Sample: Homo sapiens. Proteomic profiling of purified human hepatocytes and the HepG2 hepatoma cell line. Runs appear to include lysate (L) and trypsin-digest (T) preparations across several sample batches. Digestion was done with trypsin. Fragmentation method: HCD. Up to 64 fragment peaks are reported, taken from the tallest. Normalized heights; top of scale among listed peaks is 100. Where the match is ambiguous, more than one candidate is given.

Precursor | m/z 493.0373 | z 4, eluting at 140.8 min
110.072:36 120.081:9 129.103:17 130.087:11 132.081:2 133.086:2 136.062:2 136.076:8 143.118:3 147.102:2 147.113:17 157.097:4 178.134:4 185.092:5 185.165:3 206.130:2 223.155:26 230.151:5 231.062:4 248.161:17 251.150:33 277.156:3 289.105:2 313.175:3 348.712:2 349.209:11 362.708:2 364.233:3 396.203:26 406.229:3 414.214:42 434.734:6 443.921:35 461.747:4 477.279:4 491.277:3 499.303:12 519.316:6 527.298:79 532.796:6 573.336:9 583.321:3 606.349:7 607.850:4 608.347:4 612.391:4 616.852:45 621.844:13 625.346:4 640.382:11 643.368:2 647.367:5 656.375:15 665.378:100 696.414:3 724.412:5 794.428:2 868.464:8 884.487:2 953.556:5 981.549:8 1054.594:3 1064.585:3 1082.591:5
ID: HIYLLPSGRINVSGLTTK
How sure: 0.99
Could also be: nothing close
PTMs: none; Share of listed intensity explained: 81%; Bonds covered: 11 of 17; Protein match: Aspartate aminotransferase, cytoplasmic (GOT1, P17174); Location: 379-396; Organism: Homo sapiens; Measured neutral mass: 1968.120 Da
Interpreted peaks: 110.072 [imm(H)] | 129.103 [y1-18] | 130.087 [y1-17] | 136.076 [imm(Y)] | 147.113 [y1] | 157.097 [internal PS-28] | 185.092 [internal PS] | 223.155 [a2] | 230.151 [y2-18] | 248.161 [y2] | 251.150 [b2] | 277.156 [internal IY] | 349.209 [y3] | 396.203 [b3-18] | 414.214 [b3] | 443.921 [y13^3+] | 499.303 [a4] | 519.316 [y5] | 527.298 [b4] | 573.336 [y11^2+] | 606.349 [y6] | 607.850 [y12-18^2+] | 608.347 [b17^3+] | 612.391 [a5] | 616.852 [y12^2+] | 625.346 [internal PSGRIN] | 640.382 [b5] | 656.375 [y13-18^2+] | 665.378 [y13^2+]